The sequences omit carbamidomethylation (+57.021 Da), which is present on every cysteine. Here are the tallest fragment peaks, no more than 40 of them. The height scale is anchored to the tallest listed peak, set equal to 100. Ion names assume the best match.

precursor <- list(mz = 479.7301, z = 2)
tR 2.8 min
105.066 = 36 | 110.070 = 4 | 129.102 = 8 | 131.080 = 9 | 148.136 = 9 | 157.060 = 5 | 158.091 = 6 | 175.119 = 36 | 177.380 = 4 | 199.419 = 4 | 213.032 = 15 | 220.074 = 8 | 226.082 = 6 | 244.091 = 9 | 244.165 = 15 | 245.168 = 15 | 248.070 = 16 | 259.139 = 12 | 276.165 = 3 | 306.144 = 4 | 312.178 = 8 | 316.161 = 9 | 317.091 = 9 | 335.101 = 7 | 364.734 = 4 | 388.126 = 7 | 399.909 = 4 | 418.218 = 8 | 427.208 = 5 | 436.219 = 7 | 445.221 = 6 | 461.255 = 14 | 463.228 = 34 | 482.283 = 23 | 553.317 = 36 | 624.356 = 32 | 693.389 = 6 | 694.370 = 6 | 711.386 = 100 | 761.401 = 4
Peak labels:
y1 +R	175.119
y2 +H	312.178
y4 +GL	482.283
y5 +A	553.317
y6 +A	624.356
y7 +S	711.386
y8 2+ +C	436.219
b2 +SC	248.070
b3 +S	335.101
y1-NH3	158.091
y7-NH3	694.370
y8-H2O 2+	427.208
b3-H2O	317.091
b4-H2O	388.126
a2	220.074
imm. H	110.070
Proposed peptide: SCSAAGLHR
How sure: 99%
Modified residues: only the fixed ones | Backbone bonds with an ion: 7 of 8 | Observed mass: 957.446 Da

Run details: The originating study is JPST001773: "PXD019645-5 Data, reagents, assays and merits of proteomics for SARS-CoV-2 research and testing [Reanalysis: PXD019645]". Digestion enzyme: trypsin. Mass spectrometer used: Orbitrap Fusion Lumos.